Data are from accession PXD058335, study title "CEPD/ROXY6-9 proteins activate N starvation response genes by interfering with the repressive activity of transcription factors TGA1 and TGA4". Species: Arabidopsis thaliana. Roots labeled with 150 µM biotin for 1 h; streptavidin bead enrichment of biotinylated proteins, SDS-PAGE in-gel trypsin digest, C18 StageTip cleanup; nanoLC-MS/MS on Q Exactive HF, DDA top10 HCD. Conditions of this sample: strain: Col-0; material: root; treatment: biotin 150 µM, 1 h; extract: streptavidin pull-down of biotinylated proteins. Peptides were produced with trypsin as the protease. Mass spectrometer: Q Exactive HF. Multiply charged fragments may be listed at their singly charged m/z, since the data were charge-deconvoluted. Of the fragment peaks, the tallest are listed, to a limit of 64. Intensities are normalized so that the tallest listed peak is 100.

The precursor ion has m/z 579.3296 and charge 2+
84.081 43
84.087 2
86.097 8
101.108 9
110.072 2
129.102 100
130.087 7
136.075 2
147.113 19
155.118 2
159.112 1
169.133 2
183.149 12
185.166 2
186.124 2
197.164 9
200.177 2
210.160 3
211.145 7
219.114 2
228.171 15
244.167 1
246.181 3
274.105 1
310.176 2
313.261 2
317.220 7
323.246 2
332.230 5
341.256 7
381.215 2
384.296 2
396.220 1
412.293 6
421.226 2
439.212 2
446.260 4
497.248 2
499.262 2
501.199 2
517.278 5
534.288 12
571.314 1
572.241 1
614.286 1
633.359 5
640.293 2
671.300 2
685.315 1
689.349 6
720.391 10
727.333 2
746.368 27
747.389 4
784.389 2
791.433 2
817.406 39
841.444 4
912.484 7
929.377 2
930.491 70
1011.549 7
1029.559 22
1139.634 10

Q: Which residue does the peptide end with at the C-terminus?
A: Residue: lysine (K).

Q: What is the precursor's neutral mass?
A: In daltons, 1156.645, from (m/z − 1.00728) × 2.

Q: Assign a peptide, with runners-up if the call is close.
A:
#1 KVLAGGGEEAVK (prob. 99%)

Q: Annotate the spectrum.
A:
- 147.113: y1
- 246.181: y2
- 317.220: y3
- 446.260: y4
- 689.349: y7
- 746.368: y8
- 817.406: y9
- 930.491: y10
- 1029.559: y11
- 228.171: b2
- 341.256: b3
- 412.293: b4
- 841.444: b9
- 421.226: b9^2+
- 912.484: b10
- 1011.549: b11
- 129.102: y1-H2O
- 130.087: y1-NH3
- 210.160: b2-H2O
- 211.145: b2-NH3
- 323.246: b3-H2O
- 101.108: a1
- 200.177: a2
- 313.261: a3
- 384.296: a4
- 84.081: immonium K-NH3
- 86.097: immonium L/I

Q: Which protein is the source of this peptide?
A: Methylcrotonoyl-CoA carboxylase beta chain, mitochondrial (MCCB, Q9LDD8), residues 81 to 92 (other genes whose proteins hold it: 1).

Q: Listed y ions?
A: y1, y2, y3, y4, y7, y8, y9, y10 and y11.

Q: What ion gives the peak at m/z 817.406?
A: You are looking at y9 at m/z 817.406, which corresponds to the last 9 residues (AGGGEEAVK), charge 1+.